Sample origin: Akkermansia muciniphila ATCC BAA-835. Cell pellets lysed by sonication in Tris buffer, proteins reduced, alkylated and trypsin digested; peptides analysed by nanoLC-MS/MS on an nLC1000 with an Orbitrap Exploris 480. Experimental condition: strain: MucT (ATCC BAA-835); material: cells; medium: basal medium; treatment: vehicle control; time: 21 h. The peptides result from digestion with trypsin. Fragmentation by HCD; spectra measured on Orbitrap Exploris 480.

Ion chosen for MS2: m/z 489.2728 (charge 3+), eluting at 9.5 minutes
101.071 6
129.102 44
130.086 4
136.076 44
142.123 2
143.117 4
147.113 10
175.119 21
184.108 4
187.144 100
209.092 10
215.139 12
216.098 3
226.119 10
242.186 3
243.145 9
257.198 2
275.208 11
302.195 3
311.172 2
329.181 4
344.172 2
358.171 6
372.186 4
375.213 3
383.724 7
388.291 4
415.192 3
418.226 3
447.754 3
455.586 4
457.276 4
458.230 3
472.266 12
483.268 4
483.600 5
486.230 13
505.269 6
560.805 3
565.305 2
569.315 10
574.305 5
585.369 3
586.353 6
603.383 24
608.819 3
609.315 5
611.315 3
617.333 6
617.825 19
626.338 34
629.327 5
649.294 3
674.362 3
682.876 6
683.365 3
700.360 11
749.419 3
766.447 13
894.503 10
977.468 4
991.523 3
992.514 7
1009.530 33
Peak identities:
129.102,y1-H2O
130.086,y1-NH3
136.076,imm(Y)
147.113,y1
187.144,a2
215.139,b2
216.098,int. NT
242.186,int. LK
243.145,int. NK
257.198,y2-H2O
275.208,y2
302.195,y5++
311.172,b3-H2O
329.181,b3
358.171,int. NKN(deam)
372.186,int. KN(deam)GA
375.213,y6-NH3++
383.724,y6++
388.291,y3
415.192,int. NKN(deam)G
447.754,y8++
455.586,y12+++
457.276,b4
483.268,parent-H2O+++
483.600,parent-NH3+++
505.269,y9++
560.805,y10-NH3++
569.315,y10++
585.369,y5-H2O
586.353,y5-NH3
603.383,y5
611.315,b6-H2O
617.333,y11-H2O++
617.825,y11-NH3++
626.338,y11++
629.327,b6
674.362,y12-NH3++
682.876,y12++
700.360,b7
749.419,y6-NH3
766.447,y6
894.503,y8
977.468,b9
991.523,y9-H2O
1009.530,y9
Possible peptides:
1. TINKN(deam)GAYNTLKK (0.99)
Modified residues: deamidation on N5
Molecular formula: C64H108N18O21
Calculated mass: 1464.7936 Da
Precursor error: +2.0 ppm
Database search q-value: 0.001
Residues the ladder does not order: none